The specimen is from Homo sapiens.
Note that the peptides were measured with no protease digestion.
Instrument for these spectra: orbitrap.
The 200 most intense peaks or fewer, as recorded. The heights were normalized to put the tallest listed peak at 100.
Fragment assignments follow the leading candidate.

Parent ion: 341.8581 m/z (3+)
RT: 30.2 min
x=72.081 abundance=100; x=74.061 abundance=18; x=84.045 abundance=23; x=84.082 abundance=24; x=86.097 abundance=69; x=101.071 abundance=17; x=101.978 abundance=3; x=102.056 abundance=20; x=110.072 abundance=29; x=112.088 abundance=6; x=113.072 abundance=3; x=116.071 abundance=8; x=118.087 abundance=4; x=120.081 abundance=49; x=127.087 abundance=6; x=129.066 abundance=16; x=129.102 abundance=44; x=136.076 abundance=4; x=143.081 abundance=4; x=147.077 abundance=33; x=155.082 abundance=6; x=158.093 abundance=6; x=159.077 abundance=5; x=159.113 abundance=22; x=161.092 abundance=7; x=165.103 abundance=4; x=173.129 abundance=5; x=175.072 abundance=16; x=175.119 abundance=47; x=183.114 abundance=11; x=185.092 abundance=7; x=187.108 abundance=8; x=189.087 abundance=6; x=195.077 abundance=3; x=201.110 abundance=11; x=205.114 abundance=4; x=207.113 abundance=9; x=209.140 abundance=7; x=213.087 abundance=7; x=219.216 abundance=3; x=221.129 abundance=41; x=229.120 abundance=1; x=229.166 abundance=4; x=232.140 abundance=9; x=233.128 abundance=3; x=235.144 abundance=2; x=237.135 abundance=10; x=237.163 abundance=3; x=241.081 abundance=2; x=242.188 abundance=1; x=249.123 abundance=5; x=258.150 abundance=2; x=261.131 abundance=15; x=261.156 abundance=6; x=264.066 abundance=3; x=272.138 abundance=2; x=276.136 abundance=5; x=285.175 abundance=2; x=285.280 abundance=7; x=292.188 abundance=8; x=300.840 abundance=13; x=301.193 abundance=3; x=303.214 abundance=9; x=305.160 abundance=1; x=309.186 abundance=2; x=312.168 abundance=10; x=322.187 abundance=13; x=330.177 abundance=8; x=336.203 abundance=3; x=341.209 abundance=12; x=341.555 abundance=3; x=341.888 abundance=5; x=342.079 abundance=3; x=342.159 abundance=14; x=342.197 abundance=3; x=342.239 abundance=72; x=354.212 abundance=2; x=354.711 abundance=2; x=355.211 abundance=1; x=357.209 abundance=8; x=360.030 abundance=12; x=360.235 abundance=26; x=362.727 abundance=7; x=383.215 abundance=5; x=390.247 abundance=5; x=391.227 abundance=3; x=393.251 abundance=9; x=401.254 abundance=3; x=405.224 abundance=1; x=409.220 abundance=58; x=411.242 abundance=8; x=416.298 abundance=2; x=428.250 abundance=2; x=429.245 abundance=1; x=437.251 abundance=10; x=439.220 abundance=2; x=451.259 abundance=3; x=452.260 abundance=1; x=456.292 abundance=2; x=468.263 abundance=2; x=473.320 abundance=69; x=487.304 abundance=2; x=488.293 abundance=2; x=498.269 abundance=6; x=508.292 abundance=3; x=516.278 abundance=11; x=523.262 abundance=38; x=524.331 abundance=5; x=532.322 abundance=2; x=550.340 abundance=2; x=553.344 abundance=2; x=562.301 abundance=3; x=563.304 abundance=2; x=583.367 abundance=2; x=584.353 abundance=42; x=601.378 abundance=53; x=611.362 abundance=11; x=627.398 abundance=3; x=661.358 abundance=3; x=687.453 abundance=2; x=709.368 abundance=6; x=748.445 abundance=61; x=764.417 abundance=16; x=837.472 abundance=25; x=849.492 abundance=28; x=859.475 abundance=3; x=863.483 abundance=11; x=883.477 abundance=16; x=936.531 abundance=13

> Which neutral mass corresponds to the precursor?
In daltons, 1022.552, from (m/z − 1.00728) × 3.

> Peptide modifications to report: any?
No reportable modification.

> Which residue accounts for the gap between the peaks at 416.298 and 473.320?
Between the peaks lies a gap of 57.022, matching glycine (G), for which the residue mass is 57.021.

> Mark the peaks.
imm T (74.061); imm Q-NH3 (84.045); imm K-NH3 (84.082); imm L/I (86.097); imm Q (101.071); imm R-NH3 (112.088); imm F (120.081); a2 (147.077); y1-NH3 (158.093); b2 (175.072); y1 (175.119); y4^2 (237.163); y5^2 (301.193); y2 (303.214); y3 (416.298); y4-NH3 (456.292); y4 (473.320); y5-NH3 (584.353); y5 (601.378); y6 (748.445); y7 (849.492); y8 (936.531)

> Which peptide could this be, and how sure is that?
  SSTFQGIKR (prob. 99%)

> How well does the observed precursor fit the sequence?
The theoretical m/z is 341.8576, which gives an error of +1.5 ppm.

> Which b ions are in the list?
b2.

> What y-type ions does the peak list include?
y1, y2, y3, y4, y5, y6, y7 and y8.

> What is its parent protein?
Intermembrane lipid transfer protein VPS13A (VPS13A, Q96RL7), residues 3018 to 3026.